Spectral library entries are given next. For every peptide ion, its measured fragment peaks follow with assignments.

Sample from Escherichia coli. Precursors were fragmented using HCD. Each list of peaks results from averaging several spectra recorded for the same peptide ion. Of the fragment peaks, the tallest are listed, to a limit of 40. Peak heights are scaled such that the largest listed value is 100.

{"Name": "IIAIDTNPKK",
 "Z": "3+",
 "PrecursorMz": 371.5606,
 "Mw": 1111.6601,
 "mz": [110.072, 111.044, 120.081, 129.055, 129.102, 130.086, 131.118, 143.118, 147.065, 147.113, 157.133, 167.056, 175.119, 199.180, 225.123, 226.155, 227.176, 229.117, 242.150, 248.160, 258.107, 261.155, 266.998, 268.978, 285.009, 299.061, 303.020, 339.037, 355.070, 408.233, 420.733, 442.275, 443.753, 470.268, 587.351, 684.363, 685.356, 702.377, 815.461, 886.502],
 "ab": [2, 3, 4, 5, 7, 3, 3, 3, 2, 5, 32, 2, 3, 20, 2, 11, 4, 2, 6, 2, 3, 4, 2, 10, 99, 4, 6, 2, 100, 2, 4, 2, 2, 2, 7, 2, 2, 24, 5, 4],
 "assignment": ["", "", "", "", "y1-H2O", "y1-NH3", "", "", "", "y1", "", "", "", "a2", "", "", "b2", "", "", "", "", "", "", "", "", "", "", "", "", "y7 2+", "", "", "y8 2+", "", "y5", "y6-H2O", "y6-NH3", "y6", "y7", "y8"]}
Confidence: 99%

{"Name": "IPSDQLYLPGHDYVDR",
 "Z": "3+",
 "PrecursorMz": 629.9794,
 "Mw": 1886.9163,
 "mz": [110.070, 120.079, 129.100, 136.074, 147.111, 175.117, 178.319, 183.147, 218.148, 244.090, 249.157, 300.116, 331.122, 331.231, 357.173, 402.682, 428.173, 479.718, 536.258, 541.256, 552.271, 592.280, 592.612, 620.837, 654.339, 658.404, 659.406, 667.298, 704.316, 772.495, 777.411, 796.369, 839.393, 861.377, 887.912, 888.412, 958.426, 1016.574, 1071.512, 1234.575],
 "ab": [11, 10, 9, 17, 10, 19, 18, 8, 14, 7, 7, 11, 9, 7, 8, 16, 11, 59, 12, 23, 13, 33, 42, 52, 8, 10, 12, 20, 14, 10, 7, 10, 16, 14, 9, 11, 100, 7, 19, 11],
 "assignment": ["H immonium", "", "", "Y immonium", "", "y1", "", "a2", "", "internal DQ", "", "internal PSD", "internal SDQ", "", "internal DQL", "y6 2+", "internal PSDQ", "y8 2+", "y9 2+", "b5", "y4", "y15 3+", "y15 3+ iso1", "", "b6", "", "", "y5", "internal PSDQLY", "", "", "", "y14 2+", "y7", "y15 2+", "y15 2+ iso1", "y8", "", "y9", "y10"]}
Confidence: 99%

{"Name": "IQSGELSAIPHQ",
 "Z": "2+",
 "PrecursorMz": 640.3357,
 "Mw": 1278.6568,
 "mz": [166.061, 187.072, 199.180, 207.124, 208.097, 214.155, 216.098, 225.123, 227.175, 235.119, 242.150, 274.103, 284.135, 294.118, 329.182, 363.177, 364.159, 381.188, 385.135, 402.160, 428.036, 494.272, 498.218, 515.245, 527.245, 545.256, 565.308, 574.788, 622.817, 631.326, 652.342, 658.340, 756.881, 765.429, 768.391, 892.454, 951.489, 1020.511, 1038.521, 1149.551],
 "ab": [3, 2, 3, 2, 4, 4, 3, 14, 3, 25, 33, 4, 11, 3, 6, 6, 2, 100, 4, 3, 3, 7, 3, 3, 4, 5, 5, 9, 3, 3, 16, 3, 2, 9, 3, 2, 9, 3, 41, 4],
 "assignment": ["", "internal GE", "", "internal PH-CO", "", "a2", "internal QS", "b2-NH3", "", "internal PH", "b2", "internal SGE", "y2", "", "b3", "y3-H2O", "y3-NH3", "y3", "", "internal QSGE", "", "y4", "b5-NH3", "b5", "", "", "y5", "y11-H2O 2+", "", "parent-H2O 2+", "y6", "", "", "y7", "b8-H2O", "", "y9", "y10-H2O", "y10", "y11-NH3"]}
Confidence: 99%